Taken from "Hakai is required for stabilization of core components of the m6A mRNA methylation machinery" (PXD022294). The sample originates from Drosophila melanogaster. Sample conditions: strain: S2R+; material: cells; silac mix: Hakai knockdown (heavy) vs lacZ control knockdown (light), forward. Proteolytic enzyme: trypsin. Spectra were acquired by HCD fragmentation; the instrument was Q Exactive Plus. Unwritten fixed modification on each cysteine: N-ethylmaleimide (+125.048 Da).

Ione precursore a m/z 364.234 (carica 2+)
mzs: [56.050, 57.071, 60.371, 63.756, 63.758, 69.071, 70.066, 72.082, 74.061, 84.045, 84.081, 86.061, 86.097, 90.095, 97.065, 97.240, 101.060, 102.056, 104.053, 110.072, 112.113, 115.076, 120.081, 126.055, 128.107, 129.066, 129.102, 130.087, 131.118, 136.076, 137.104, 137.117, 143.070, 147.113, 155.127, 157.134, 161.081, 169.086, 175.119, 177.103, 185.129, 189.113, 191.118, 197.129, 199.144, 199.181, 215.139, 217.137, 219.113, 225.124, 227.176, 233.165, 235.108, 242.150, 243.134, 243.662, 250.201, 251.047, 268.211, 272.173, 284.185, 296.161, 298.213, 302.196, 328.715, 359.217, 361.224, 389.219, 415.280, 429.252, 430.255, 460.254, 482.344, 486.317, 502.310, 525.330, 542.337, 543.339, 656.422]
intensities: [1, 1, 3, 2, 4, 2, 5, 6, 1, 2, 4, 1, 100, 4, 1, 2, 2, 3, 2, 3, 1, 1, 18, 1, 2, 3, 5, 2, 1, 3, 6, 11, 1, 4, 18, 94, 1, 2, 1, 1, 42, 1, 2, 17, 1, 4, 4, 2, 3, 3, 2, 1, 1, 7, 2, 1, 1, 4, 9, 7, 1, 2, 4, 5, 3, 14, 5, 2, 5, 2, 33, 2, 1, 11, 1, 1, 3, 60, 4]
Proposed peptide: ALLAGFK[Label:13C(6)15N(2)] - medium, 80%; ALIAGFK[Label:13C(6)15N(2)] - very low, 15%
Observed mass: 726.453 Da
Peak identities (first sequence): 86.097 imm. L/I; 157.134 a2; 543.339 y5; 185.129 b2; 430.255 y4; 120.081 imm. F; 155.127 y1; 359.217 y3; 137.117 y1-H2O; 272.173 y5²⁺; 242.150 internal-LAG; 302.196 y2; 199.181 internal-LL-CO; 298.213 b3; 656.422 y6; 129.066 internal-AG; 328.715 y6²⁺; 227.176 internal-LL; 389.219 internal-LAGF; 284.185 y2-H2O